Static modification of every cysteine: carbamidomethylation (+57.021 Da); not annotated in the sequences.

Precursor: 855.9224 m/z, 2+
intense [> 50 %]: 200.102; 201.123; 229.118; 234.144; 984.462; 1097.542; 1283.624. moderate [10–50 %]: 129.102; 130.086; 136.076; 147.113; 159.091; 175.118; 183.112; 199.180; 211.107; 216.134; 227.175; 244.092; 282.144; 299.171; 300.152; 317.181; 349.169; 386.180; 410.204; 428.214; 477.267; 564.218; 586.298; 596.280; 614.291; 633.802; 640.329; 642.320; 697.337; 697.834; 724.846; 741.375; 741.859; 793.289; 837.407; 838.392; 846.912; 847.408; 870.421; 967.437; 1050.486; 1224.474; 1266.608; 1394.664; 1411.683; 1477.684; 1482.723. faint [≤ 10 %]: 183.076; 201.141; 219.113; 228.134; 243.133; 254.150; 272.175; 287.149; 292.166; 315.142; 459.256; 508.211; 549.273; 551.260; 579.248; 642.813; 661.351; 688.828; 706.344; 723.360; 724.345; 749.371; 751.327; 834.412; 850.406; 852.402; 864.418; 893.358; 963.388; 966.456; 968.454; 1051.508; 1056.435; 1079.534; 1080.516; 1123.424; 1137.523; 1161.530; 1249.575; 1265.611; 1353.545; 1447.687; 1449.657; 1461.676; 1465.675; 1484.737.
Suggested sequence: no confident match

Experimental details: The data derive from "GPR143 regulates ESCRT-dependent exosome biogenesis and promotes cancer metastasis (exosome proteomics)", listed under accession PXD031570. Species of origin: Homo sapiens. Sample details: strain: MCF7; material: exosomes. Spectra were acquired on Q Exactive.